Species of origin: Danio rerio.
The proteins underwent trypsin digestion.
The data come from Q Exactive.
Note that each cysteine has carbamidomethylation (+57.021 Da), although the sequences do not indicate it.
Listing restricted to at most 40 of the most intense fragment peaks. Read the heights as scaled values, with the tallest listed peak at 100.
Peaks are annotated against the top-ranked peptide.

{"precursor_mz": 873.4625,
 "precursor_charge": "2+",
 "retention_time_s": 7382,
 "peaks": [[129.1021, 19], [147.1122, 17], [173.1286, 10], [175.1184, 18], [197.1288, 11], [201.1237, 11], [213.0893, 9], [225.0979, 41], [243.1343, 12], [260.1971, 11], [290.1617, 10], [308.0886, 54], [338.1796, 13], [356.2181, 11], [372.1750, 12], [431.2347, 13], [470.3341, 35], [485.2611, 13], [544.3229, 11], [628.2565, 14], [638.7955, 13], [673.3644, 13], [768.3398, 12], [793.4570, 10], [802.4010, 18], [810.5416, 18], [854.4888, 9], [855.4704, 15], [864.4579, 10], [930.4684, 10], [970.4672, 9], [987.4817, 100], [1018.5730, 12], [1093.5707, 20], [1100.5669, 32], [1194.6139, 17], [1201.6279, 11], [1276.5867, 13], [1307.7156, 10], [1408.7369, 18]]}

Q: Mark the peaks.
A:
* 147.1122 = y1 +K
* 260.1971 = y2 +L
* 470.3341 = y4 +PL
* 793.4570 = y7 +GHE
* 1093.5707 = y10 +GQD
* 1194.6139 = y11 +T
* 1307.7156 = y12 +L
* 1408.7369 = y13 +T
* 225.0979 = b2 +HS
* 338.1796 = b3 +I
* 1276.5867 = b12
* 638.7955 = b12 2+
* 129.1021 = y1-H2O
* 864.4579 = parent-H2O 2+

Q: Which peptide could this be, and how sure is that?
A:
1) HSITLTGQDGHEPLLK: confident, 99%
Another precursor seems to contribute: LSDDNTIGQEEIQQR (2+, m/z 873.42): y1 175.1184, b2 201.1237, y3 431.2347, y4 544.3229, y5 673.3644, y6 802.4010, y7 930.4684, y8 987.4817, y9 1100.5669